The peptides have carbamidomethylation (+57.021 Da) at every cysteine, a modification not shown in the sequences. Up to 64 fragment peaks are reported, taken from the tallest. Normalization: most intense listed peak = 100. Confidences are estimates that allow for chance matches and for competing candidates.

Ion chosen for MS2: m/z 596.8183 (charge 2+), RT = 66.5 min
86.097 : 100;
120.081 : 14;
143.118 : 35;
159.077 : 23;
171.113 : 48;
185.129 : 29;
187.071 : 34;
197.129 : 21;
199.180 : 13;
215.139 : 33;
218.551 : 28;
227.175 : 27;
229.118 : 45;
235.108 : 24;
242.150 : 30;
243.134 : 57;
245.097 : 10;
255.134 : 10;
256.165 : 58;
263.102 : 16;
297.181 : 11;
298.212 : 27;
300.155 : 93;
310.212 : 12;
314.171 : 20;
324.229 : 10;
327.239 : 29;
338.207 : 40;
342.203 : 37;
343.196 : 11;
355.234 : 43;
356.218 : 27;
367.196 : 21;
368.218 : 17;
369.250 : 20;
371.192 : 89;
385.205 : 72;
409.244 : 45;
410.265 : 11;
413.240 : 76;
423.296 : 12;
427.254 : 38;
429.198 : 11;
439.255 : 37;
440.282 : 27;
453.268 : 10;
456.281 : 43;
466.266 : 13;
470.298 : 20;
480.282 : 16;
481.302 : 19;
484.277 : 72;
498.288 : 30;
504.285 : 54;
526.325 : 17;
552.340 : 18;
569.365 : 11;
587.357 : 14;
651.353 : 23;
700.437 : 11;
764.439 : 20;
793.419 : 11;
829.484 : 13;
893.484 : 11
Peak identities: 504.285: y4 | 651.353: y5 +F | 764.439: y6 +L | 893.484: y7 +E | 187.071: b2 +DA | 300.155: b3 +L | 429.198: b4 +E | 587.357: y5-CH4SO | 700.437: y6-CH4SO | 829.484: y7-CH4SO | 159.077: a2 | 86.097: immonium L/I | 120.081: immonium F
Proposed peptides:
1. DALELFPM(+15.99)LK (confident, 99%)
Formula: C55H89N11O16S
Monoisotopic mass: 1191.6209 Da
Precursor mass error: +0.9 ppm
Protein match: Glycerol-3-phosphate dehydrogenase (Gpo1, Q7K569)
Residues: 193-202
Organism: Drosophila melanogaster
Order taken from the database: D1-A2, P7-K10

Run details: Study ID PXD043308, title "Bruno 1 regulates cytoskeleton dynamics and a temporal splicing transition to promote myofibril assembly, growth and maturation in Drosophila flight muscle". The biological source of the sample is Drosophila melanogaster. The study examines how the CELF family RNA-binding protein Bruno 1 (Bru1) controls myofibril assembly, growth and maturation and a developmental splicing transition in Drosophila indirect flight muscle. Whole-proteome label-free mass spectrometry compared control (w1118) and bru1 mutant (bru1M2) flight muscle at 72 h after puparium formation and in 1-day adults, with 4 biological replicates per genotype, alongside mRNA-Seq. The sample: material: flight muscle. Protease used: trypsin. Run on Q Exactive HF, fragmented with HCD.